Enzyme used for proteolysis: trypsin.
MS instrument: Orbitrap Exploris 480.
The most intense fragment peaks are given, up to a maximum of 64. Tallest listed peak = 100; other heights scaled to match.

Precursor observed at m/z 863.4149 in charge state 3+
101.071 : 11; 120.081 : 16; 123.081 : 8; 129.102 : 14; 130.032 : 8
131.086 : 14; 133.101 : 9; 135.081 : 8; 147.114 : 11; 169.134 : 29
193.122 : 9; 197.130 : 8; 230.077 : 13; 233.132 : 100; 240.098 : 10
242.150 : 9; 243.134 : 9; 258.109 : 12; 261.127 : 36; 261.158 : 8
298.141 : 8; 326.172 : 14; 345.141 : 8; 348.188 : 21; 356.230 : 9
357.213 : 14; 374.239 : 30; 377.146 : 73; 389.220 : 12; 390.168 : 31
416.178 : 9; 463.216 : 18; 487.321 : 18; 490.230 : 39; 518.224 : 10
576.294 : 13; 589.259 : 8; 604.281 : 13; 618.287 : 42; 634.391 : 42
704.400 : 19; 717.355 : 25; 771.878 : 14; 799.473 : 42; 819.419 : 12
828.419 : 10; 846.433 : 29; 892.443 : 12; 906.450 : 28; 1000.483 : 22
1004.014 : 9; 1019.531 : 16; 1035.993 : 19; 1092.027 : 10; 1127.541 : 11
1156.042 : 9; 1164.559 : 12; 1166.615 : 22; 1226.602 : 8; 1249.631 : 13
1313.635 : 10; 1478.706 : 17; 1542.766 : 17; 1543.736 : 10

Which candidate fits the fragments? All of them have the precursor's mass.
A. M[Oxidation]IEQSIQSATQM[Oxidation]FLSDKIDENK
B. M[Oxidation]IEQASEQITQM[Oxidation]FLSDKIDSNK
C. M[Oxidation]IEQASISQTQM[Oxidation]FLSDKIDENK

(B)

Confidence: high, 99%
Interpreted peaks: 147.114 y1 | 261.158 y2 | 348.188 y3 | 463.216 y4 | 576.294 y5 | 704.400 y6 | 819.419 y7 | 906.450 y8 | 1019.531 y9 | 1166.615 y10 | 1313.635 y11 | 1542.766 y13 | 771.878 y13(2+) | 828.419 y14(2+) | 892.443 y15(2+) | 1000.483 y17(2+) | 1035.993 y18(2+) | 261.127 b2 | 390.168 b3 | 518.224 b4 | 589.259 b5 | 1164.559 b20(2+) | 129.102 y1-H2O | 197.130 b2-CH4SO | 326.172 b3-CH4SO | 1156.042 b20-NH3(2+) | 233.132 a2 | 490.230 a4 | 240.098 internal-EQ-H2O | 242.150 internal-QI | 243.134 internal-IE | 258.109 internal-EQ | 345.141 internal-SEQ | 357.213 internal-DKI | 377.146 internal-TQM[Oxidation] | 416.178 internal-EQAS | 101.071 imm. Q | 120.081 imm. F